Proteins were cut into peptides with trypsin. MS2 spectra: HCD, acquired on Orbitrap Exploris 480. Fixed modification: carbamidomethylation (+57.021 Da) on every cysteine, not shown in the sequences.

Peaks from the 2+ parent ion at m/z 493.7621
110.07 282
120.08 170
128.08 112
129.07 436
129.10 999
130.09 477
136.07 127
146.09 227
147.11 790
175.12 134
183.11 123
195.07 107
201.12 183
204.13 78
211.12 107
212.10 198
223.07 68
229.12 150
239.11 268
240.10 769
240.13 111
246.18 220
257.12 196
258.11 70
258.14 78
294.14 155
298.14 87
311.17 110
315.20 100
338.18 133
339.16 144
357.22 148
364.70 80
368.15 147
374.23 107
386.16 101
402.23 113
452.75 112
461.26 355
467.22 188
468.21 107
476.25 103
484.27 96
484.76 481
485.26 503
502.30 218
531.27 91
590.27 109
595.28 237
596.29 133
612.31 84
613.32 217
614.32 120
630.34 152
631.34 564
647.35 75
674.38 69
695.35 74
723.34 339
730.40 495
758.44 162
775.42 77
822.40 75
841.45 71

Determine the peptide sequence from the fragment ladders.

The uncharged mass of the precursor at m/z 493.7621 (2+) is 985.510 Da.

y series, C-terminal residue first, counted from water plus a proton (19.018):
y1 147.11: +128.09 = K
y2 246.18: +99.07 = V
y4 502.30: +256.12 = tentatively Q + Q
y5 631.34: +129.04 = E
y6 730.40: +99.06 = V
Last y ion to whole peptide (MH+): 256.12 = tentatively Q + Q

These steps get as far as <256.12>VE<256.12>VK, leaving the gaps open.

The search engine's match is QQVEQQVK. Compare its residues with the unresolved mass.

256.12 Da is QQ, whose residues add up to 256.117.
256.12 Da is QQ, whose residues add up to 256.117.
Its calculated mass is 985.519 Da, and the precursor gives 985.510.

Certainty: 0.99
Peak labels: {"y1-H2O": 129.10, "y1-NH3": 130.09, "y1": 147.11, "int. VE-CO": 201.12, "int. VE": 229.12, "b2-H2O": 239.11, "b2-NH3": 240.10, "y2": 246.18, "b2": 257.12, "int. EQ": 258.11, "b3-H2O": 338.18, "b3-NH3": 339.16, "int. EQQ-H2O": 368.15, "int. EQQ": 386.16, "b4-H2O": 467.22, "b4-NH3": 468.21, "parent-H2O++": 484.76, "y4-NH3": 485.26, "y4": 502.30, "b5-H2O": 595.28, "y5-H2O": 613.32, "y5": 631.34, "b6-H2O": 723.34, "y6": 730.40, "b7-H2O": 822.40}